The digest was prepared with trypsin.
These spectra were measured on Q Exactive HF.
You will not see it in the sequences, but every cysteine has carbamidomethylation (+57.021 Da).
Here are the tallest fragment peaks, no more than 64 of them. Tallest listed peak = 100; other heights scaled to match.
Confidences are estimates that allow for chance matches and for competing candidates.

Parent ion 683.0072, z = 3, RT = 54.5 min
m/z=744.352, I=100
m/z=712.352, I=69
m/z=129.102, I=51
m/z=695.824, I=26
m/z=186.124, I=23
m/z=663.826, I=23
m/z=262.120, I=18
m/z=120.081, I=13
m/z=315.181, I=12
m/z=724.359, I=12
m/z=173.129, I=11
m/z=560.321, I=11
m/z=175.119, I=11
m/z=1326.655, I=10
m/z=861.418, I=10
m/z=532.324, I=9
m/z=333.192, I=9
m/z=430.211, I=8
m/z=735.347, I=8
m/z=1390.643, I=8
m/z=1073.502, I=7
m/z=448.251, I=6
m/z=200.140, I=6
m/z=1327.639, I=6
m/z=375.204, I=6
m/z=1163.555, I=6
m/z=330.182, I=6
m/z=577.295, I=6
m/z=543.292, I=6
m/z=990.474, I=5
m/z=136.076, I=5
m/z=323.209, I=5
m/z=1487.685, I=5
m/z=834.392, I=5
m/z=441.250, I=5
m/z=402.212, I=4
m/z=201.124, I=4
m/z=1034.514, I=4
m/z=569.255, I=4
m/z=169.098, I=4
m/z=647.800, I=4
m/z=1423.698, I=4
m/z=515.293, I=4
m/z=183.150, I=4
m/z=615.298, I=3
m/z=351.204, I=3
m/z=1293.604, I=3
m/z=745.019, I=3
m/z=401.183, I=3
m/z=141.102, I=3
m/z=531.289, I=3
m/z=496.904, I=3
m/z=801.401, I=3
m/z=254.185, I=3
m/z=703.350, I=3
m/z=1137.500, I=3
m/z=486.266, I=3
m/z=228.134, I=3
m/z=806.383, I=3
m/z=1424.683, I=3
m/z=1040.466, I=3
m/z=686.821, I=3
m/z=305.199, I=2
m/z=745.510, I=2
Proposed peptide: GKFNLPPGVM(+15.99)EHFETATR
Assignment confidence: 0.99
Mods: oxidation on M10
Intensity explained: 73%
Bonds covered: 12 of 17
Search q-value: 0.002
Cleavage: one end was not made by the enzyme
Order not fixed by the main ion series: G1-K2, N4-L5, G8-V9, T15-T17
Fragment assignments: 120.081 (Imm-F), 169.098 (b2-NH3), 175.119 (y1), 186.124 (b2), 200.140 (int(NL-CO)), 228.134 (int(NL)), 262.120 (int(FN)), 305.199 (a3), 315.181 (b3-H2O), 330.182 (y3-NH3), 333.192 (b3), 351.204 (int(PPGV)), 375.204 (int(FNL)), 401.183 (int(PGVM(+15.99))), 430.211 (b4-NH3), 448.251 (y4), 532.324 (a5), 543.292 (b5-NH3), 560.321 (b5), 569.255 (y9^2), 577.295 (y5), 663.826 (y12-CH4SO^2), 686.821 (y12-H2O^2), 695.824 (y12^2), 712.352 (y13-CH4SO^2), 724.359 (y6), 735.347 (y13-H2O^2), 744.352 (y13^2), 861.418 (y7), 990.474 (y8), 1073.502 (y9-CH4SO), 1137.500 (y9), 1293.604 (y11), 1390.643 (y12), 1423.698 (y13-CH4SO), 1487.685 (y13)